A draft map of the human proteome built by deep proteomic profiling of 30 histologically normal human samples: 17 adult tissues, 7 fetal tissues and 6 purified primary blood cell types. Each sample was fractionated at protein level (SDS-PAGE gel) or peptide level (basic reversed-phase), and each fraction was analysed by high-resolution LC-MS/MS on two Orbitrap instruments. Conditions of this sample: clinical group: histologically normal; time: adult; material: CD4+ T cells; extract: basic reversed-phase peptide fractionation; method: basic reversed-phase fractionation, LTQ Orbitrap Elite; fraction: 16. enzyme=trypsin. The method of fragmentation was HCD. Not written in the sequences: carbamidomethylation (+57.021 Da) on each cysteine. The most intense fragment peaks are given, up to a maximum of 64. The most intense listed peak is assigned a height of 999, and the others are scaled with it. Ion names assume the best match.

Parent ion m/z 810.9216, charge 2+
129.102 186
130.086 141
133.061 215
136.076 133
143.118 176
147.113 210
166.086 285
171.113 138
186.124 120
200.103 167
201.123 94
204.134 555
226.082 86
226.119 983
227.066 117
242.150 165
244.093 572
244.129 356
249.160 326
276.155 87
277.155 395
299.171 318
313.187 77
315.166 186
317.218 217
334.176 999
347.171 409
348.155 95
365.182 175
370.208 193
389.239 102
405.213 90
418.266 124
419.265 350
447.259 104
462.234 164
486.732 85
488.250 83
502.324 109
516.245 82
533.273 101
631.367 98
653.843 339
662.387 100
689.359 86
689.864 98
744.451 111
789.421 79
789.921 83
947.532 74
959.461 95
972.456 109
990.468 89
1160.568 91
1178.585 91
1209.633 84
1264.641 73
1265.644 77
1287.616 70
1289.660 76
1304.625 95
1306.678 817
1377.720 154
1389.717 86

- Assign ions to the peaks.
  * 129.102 = y1-H2O
* 130.086 = y1-NH3
* 147.113 = y1
* 186.124 = y2-H2O
* 204.134 = y2
* 226.119 = b2-H2O
* 244.129 = b2
* 315.166 = b3
* 317.218 = y3
* 418.266 = y4
* 653.843 = y11++
* 662.387 = y6
* 689.359 = y12++
* 689.864 = y12++ isotope
* 947.532 = y8
* 959.461 = b8
* 1209.633 = y10
* 1289.660 = y11-NH3
* 1304.625 = b11
* 1306.678 = y11
* 1377.720 = y12

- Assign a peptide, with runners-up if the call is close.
  (carb)-SLAPFDREPFTLGK
Posterior probability: 0.99

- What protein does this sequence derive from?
  Lymphocyte cytosolic protein 2 (LCP2, Q13094), residues 246 to 259.

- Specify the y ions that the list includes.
  y1, y2, y3, y4, y6, y8, y10, y11 and y12.